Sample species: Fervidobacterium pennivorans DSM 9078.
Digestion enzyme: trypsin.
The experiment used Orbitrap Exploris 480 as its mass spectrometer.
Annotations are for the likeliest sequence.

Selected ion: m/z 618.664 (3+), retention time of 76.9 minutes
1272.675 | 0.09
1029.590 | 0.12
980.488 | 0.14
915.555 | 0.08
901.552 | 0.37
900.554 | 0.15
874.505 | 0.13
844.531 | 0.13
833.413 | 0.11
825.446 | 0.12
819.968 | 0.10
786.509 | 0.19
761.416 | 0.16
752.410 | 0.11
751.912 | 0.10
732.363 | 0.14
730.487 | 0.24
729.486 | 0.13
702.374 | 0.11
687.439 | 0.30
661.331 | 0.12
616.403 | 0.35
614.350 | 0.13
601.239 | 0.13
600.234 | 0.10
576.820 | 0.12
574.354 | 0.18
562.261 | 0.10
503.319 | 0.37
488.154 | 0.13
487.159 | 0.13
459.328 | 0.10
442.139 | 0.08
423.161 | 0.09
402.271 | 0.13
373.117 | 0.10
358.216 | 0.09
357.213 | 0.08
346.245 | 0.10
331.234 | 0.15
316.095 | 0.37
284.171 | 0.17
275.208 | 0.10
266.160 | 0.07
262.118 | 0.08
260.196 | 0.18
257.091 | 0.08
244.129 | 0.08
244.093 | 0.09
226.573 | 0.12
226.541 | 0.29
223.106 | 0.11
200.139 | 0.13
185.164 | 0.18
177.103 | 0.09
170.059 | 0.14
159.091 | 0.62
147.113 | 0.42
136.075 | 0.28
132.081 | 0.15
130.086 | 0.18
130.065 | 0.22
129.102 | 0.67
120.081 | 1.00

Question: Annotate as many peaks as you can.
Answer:
147.113 → y1 +K
284.171 → y2 +H
562.261 → y4 +YD
661.331 → y5 +V
732.363 → y6 +A
833.413 → y7 +T
980.488 → y8 +F
614.350 → b6
761.416 → b7 +F
874.505 → b8 +L
129.102 → y1-H2O
130.086 → y1-NH3
266.160 → y2-H2O
120.081 → imm(F)
136.075 → imm(Y)

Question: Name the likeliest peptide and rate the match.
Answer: KIADSVFLFTAVYDHK - 99%
Probable second peptide in the scan: WSYFNENEVLDIAKK (3+), giving y2 275.208, y3 346.245, y4 459.328, y5 574.354, y6 687.439, y7 786.509, y8 915.555, y9 1029.590, y11 1272.675